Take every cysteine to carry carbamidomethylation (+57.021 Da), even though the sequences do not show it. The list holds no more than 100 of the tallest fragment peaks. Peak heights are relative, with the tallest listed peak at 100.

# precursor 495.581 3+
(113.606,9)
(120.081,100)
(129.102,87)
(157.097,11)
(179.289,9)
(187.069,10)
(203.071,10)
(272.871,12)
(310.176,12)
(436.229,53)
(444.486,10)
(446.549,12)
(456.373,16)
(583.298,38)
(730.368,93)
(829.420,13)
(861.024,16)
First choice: GVADANQVFFGFGR - 0.90
Chemical formula: C68H97N19O19 | Matched intensity: 77% | Bond coverage: 4 of 13 | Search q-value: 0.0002 | Source protein: TonB-dependent Receptor Plug Domain (SAMN05444388_10978, A0A1M5S0F2) | Protein positions: 919-932 | Neutral mass: 1483.721 Da | Stretches of unproven order: G1-V2, A3-V8, G11-R14
Ion assignments: {"120.08": "immonium F", "129.10": "a2", "157.10": "b2", "187.07": "internal-AD", "436.23": "y4", "583.30": "y5", "730.37": "y6"}

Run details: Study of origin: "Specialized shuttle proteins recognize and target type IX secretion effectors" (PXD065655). Origin (species): Flavobacterium johnsoniae. Sample details: strain: CJ1827 (streptomycin-resistant derivative of ATCC 17061); material: cell lysate; medium: Casitone Yeast Extract (CYE); extract: anti-GFP co-immunoprecipitation after DSSO cross-linking. Proteins were digested with trypsin. What were the spectra measured on? Q Exactive Plus. Peaks come from MaxQuant's processed lists, in which most multiply charged fragments are given as 1+.